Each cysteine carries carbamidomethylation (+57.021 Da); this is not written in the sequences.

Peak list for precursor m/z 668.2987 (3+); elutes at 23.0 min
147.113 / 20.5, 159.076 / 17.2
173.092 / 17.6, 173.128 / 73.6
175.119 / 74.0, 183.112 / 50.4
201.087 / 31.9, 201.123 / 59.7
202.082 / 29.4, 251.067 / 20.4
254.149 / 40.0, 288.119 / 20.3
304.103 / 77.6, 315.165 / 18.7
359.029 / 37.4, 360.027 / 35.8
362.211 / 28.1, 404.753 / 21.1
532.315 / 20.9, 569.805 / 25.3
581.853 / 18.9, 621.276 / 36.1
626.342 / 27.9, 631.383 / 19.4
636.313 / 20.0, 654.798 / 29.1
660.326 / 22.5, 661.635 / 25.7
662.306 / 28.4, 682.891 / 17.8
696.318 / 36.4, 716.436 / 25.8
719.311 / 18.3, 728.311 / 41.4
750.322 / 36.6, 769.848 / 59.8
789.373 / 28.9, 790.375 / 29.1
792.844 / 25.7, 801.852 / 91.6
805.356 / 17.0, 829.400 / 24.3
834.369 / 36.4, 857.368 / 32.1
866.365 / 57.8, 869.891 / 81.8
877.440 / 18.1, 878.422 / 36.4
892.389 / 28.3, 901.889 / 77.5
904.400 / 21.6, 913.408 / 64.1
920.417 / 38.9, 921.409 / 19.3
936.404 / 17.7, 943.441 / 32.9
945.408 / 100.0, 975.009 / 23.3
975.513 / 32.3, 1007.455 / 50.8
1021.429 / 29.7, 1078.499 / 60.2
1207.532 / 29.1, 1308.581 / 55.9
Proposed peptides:
- LSAEFM(+15.99)TEAEKETETDR - near certain, 99%
Elemental formula: C82H131N21O35S
Monoisotopic mass: 2001.8837 Da
Mass error: -4.7 ppm
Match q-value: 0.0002
Source protein: HIG1 domain-containing protein (pdam_00008457, A0A3M6TVS9)
Residues the ladder does not order: T13-T15
Labelled peaks: {"159.08": "internal SA", "173.09": "internal AE-CO", "173.13": "a2", "175.12": "y1", "183.11": "b2-H2O", "201.09": "internal AE", "201.12": "b2", "254.15": "b3-H2O", "288.12": "internal SAE", "621.28": "y5", "654.80": "y11++", "662.31": "prec-H2O+++", "696.32": "y12-CH4SO++", "719.31": "y12-H2O++", "728.31": "y12++", "750.32": "y6", "769.85": "y13-CH4SO++", "792.84": "y13-H2O++", "801.85": "y13++", "834.37": "y14-CH4SO++", "857.37": "b15++", "866.37": "y14++", "869.89": "y15-CH4SO++", "878.42": "y7", "901.89": "y15++", "913.41": "y16-CH4SO++", "936.40": "y16-H2O++", "945.41": "y16++", "1007.46": "y8", "1078.50": "y9", "1207.53": "y10", "1308.58": "y11"}

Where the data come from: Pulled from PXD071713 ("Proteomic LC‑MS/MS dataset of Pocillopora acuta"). Organism(s): Pocillopora acuta. Sample conditions: material: whole larvae (pool of 10); time: stage 4 settler. The protein sample was treated with trypsin for digestion. The instrument was Q Exactive HF, and the fragmentation method was HCD.